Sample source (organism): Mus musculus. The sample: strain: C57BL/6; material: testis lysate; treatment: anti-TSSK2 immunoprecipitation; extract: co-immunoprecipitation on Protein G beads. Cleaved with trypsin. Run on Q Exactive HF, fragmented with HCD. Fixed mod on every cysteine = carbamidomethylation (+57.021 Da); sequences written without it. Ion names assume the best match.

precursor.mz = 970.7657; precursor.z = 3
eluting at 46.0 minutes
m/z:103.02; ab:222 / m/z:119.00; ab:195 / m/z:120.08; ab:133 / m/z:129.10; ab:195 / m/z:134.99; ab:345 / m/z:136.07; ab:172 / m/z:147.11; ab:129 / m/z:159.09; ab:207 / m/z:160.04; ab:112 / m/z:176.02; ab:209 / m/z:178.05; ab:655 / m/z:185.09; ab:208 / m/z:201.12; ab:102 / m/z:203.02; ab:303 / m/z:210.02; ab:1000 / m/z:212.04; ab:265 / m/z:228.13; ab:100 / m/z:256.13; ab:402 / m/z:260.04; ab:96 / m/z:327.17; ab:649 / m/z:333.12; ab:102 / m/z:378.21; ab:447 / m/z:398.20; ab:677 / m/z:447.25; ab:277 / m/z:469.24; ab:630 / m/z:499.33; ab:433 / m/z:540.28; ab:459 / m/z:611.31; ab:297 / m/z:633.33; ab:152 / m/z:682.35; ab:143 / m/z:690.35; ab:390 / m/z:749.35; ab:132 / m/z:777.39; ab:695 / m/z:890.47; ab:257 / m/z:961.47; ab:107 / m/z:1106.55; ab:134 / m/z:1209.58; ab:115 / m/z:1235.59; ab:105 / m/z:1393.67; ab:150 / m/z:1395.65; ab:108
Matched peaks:
147.11	y1 +K
499.33	y4 +PVR
961.47	y8
1209.58	y10 +TF
1395.65	y12 +AD
185.09	b2 +[Acetyl]-AA
256.13	b3 +A
327.17	b4 +A
398.20	b5 +A
469.24	b6 +A
540.28	b7 +A
611.31	b8 +A
682.35	b9 +A
129.10	y1-18
228.13	a3
120.08	imm F
159.09	imm W
Sequences that fit:
- [Acetyl]-AAAAAAAAAAGDSDSWDADTFSMEDPVRK: 90%
Modifications: acetylation on the N-terminus; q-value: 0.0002; Neutral mass: 2909.275 Da